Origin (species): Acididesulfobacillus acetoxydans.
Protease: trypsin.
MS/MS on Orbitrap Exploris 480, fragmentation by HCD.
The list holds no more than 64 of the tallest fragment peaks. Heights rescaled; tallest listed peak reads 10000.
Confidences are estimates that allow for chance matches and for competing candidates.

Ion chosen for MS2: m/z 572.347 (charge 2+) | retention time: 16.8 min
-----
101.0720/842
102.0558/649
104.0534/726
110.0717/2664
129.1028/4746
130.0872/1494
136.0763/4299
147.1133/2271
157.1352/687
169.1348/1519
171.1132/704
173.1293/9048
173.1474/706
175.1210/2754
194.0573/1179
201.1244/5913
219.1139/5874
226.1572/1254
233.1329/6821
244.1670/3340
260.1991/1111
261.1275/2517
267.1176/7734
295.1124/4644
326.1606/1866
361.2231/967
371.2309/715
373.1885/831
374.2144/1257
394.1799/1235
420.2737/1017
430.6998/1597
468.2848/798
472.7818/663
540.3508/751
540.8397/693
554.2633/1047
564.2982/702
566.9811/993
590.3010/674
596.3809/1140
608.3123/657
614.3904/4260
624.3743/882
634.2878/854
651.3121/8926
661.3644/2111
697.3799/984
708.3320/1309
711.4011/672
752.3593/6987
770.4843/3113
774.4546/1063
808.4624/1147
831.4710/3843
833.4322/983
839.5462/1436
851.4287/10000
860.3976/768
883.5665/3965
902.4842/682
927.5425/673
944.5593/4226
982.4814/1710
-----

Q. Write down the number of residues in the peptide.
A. Its length is 10 residues.

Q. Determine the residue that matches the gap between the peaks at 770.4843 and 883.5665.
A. gap=113.0822; residue=leucine or isoleucine (L/I); residue mass=113.0841

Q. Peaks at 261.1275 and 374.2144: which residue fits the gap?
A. Observed 113.0869, residue mass 113.0841, matched to leucine or isoleucine (L/I).

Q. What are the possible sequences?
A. M[+15.9949]IIGVPKEIK (confidence 99%)

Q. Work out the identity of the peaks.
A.
147.1133	y1
260.1991	y2
614.3904	y5
770.4843	y7
883.5665	y8
261.1275	b2
374.2144	b3
129.1028	y1-H2O
130.0872	y1-NH3
371.2309	y3-H2O
596.3809	y5-H2O
233.1329	a2
540.3508	p-CH4SO²⁺
102.0558	imm E
104.0534	imm M
Further peaks fit a co-eluting peptide: YMVTPTYDR/2 at m/z 573.27, with y1 175.1210, b2 295.1124, b3 394.1799, y4 554.2633, y5 651.3121, y6 752.3593, y7 851.4287